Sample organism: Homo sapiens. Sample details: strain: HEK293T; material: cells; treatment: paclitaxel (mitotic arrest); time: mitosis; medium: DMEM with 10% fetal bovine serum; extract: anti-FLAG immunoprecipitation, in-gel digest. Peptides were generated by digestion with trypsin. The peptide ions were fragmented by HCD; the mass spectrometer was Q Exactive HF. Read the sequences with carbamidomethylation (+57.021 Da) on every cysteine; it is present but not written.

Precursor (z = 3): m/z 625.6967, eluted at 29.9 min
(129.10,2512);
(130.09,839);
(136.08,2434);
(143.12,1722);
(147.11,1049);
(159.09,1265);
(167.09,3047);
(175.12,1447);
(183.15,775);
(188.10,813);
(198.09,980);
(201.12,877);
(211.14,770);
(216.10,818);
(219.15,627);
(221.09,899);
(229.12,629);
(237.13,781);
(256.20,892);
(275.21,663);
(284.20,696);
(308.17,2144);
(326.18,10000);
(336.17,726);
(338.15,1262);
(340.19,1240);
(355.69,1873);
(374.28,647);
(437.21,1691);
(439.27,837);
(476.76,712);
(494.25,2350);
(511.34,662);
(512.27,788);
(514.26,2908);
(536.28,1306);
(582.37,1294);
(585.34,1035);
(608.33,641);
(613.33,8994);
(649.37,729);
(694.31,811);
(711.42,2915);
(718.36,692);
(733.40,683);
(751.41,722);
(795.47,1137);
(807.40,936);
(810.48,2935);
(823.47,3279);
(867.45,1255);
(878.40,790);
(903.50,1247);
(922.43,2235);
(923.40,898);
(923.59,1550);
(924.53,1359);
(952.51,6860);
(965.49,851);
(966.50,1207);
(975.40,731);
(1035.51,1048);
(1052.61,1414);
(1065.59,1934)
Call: VREEVPLELVEAHVKK
P(correct): 0.99
Modified residues: none; Chemical formula: C84H143N23O25; Theoretical neutral mass: 1874.0625 Da; Bonds covered: 12 of 15; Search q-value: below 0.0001; Protein match: SWI/SNF complex subunit SMARCC1 (SMARCC1, Q92922); Residues: 725-740; Residues the ladder does not order: V1-E4
Explained peaks: 129.10 y(1)-H2O | 130.09 y(1)-NH3 | 147.11 y(1) | 275.21 y(2) | 308.17 internal-AHV | 338.15 internal-EAH | 340.19 internal-PLE | 355.69 b(6)++ | 374.28 y(3) | 437.21 internal-VEAH | 476.76 b(8)++ | 511.34 y(4) | 514.26 b(4) | 582.37 y(5) | 585.34 a(5) | 613.33 b(5) | 711.42 y(6) | 751.41 b(13)++ | 795.47 a(7) | 810.48 y(7) | 823.47 b(7) | 952.51 b(8) | 1052.61 y(9) | 1065.59 b(9)